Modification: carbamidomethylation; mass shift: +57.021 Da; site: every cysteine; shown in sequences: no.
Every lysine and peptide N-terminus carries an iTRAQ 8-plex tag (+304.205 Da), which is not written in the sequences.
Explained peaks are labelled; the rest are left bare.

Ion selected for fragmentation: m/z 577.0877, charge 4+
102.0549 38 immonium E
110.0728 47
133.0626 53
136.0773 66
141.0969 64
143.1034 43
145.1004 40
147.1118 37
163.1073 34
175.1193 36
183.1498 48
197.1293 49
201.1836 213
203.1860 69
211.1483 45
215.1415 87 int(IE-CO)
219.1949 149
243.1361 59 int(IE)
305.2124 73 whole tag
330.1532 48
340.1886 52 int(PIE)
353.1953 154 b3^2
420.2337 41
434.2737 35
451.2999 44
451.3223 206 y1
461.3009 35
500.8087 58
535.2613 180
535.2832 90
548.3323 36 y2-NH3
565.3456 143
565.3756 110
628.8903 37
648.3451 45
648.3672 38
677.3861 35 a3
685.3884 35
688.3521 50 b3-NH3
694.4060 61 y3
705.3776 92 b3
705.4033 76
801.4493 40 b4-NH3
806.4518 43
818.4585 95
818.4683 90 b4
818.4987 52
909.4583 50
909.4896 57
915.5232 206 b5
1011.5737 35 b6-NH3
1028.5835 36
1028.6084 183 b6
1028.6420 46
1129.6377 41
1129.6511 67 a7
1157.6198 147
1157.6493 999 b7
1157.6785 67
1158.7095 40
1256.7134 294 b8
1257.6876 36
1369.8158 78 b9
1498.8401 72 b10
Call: ERDIPIEVLELENK
Confidence: 0.99
Molecular formula: C88[13C]14H173N25[15N]2O32 | Error: +2.9 ppm | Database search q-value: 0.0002 | Neutral mass: 2304.322 Da | Residues the ladder does not order: E1-D3, E12-N13

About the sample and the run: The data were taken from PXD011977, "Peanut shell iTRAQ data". organism=Arachis hypogaea. Sample conditions: run type: fraction series; material: shell; extract: high-pH reversed-phase peptide fraction; itraq channels: mixed treatment conditions. Cleaved with trypsin. The peptides were measured on TripleTOF 5600.